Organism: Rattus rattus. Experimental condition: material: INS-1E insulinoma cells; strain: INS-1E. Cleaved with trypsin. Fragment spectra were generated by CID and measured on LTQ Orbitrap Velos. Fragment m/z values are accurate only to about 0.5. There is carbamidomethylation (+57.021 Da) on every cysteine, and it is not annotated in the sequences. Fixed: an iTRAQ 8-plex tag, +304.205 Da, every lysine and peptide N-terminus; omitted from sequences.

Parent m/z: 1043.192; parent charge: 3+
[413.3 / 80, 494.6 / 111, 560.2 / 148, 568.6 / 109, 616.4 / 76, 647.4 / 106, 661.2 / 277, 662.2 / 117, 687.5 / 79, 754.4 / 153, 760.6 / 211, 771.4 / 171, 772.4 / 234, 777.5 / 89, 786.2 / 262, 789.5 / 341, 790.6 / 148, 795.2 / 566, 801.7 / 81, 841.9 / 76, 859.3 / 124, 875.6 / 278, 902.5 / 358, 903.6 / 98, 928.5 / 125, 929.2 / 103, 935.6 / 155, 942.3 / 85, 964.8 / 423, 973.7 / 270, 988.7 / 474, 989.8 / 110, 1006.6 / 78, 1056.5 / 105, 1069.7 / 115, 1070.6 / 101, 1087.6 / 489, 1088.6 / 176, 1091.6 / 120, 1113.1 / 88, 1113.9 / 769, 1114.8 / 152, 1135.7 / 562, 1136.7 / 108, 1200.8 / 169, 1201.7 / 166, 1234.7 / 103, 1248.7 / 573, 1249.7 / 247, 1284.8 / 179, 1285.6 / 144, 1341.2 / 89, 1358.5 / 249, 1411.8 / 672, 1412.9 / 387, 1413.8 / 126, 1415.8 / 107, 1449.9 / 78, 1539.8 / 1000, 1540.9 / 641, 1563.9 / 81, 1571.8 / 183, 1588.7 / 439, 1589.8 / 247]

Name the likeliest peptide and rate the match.
DNIIDLFLYQPQYLNAIQTM(+15.99)CPH
Confidence: 90%

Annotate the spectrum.
ion	m/z
y3	413.3
y4	560.2
b7 2+	568.6
b3	647.4
y5	661.2
y5 iso1	662.2
b4	760.6
y6-H2O	771.4
y6-NH3	772.4
y13-H2O 2+	786.2
y6	789.5
y6 iso1	790.6
y13 2+	795.2
y14 2+	859.3
b5	875.6
y7	902.5
y7 iso1	903.6
b13 2+	964.8
y8	973.7
b6	988.7
b6 iso1	989.8
y9	1087.6
y9 iso1	1088.6
b16 2+	1113.9
b7	1135.7
b7 iso1	1136.7
y10	1200.8
b8	1248.7
b8 iso1	1249.7
b19 2+	1284.8
b20 2+	1358.5
b9	1411.8
b9 iso1	1412.9
b10	1539.8
b10 iso1	1540.9
y13-NH3	1571.8
y13	1588.7
y13 iso1	1589.8